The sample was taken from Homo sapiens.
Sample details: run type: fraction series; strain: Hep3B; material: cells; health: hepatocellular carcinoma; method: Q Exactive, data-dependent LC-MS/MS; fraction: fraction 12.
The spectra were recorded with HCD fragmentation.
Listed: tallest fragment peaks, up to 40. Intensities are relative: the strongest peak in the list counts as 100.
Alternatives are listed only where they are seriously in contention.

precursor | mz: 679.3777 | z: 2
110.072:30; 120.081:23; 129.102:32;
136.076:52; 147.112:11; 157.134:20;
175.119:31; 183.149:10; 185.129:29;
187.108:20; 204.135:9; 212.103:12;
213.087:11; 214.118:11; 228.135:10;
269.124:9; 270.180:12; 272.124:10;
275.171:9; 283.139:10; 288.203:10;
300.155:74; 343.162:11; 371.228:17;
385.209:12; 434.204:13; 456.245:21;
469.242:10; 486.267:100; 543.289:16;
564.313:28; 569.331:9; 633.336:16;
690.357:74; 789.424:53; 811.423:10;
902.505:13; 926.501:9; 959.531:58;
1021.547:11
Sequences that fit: {"IADVGLVGFPNAGK": "99%"}
Modified residues: none
Chemical formula: C62H100N16O18
Intensity explained: 70%
Cleavages seen: 11 of 13
Protein's organism: Homo sapiens
Explained peaks: y5 486.267, b3 300.155, y7 690.357, y10 959.531, y8 789.424, y1-H2O 129.102, b2 185.129, imm. F 120.081, b5 456.245, y2-NH3 187.108, a2 157.134, y6 633.336, y9 902.505, int. VGL 270.180, int. PN 212.103, int. DVGL 385.209, y1 147.112, int. ADVG 343.162, y5-NH3 469.242, int. DVG 272.124, int. PNA 283.139, y3 275.171, b6 569.331, y2 204.135